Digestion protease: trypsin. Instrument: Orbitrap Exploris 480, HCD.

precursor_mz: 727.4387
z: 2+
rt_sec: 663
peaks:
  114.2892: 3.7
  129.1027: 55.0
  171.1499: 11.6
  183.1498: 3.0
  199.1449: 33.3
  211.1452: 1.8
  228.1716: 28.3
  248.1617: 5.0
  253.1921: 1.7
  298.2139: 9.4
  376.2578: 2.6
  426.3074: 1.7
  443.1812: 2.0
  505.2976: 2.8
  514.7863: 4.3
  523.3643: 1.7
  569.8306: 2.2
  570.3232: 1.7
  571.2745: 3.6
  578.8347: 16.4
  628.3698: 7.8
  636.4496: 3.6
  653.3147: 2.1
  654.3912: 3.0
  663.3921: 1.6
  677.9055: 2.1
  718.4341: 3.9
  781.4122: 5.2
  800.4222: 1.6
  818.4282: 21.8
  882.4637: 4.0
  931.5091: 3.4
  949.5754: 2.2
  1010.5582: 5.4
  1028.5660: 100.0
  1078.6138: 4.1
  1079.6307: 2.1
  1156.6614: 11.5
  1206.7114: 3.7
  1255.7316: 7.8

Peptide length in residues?
The peptide is 13 residues long.

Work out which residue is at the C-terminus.
Lysine, symbol K.

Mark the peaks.
129.1027 [y1-H2O]; 171.1499 [a2]; 183.1498 [internal-PL-CO]; 199.1449 [b2]; 211.1452 [internal-PL]; 228.1716 [internal-VK]; 248.1617 [y2]; 298.2139 [b3]; 376.2578 [y3]; 426.3074 [b4]; 443.1812 [internal-PSEE]; 505.2976 [y4]; 514.7863 [y9²⁺]; 523.3643 [b5]; 569.8306 [y10-H2O²⁺]; 570.3232 [y10-NH3²⁺]; 571.2745 [internal-PSEEK]; 578.8347 [y10²⁺]; 628.3698 [y11²⁺]; 636.4496 [b6]; 653.3147 [internal-PLPSEE]; 654.3912 [b12²⁺]; 677.9055 [y12²⁺]; 718.4341 [parent-H2O²⁺]; 800.4222 [y7-H2O]; 818.4282 [y7]; 931.5091 [y8]; 949.5754 [b9]; 1010.5582 [y9-H2O]; 1028.5660 [y9]; 1078.6138 [b10]; 1156.6614 [y10]; 1206.7114 [b11]; 1255.7316 [y11]

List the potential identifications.
VVVKPLPSEEKTK - firm, 99%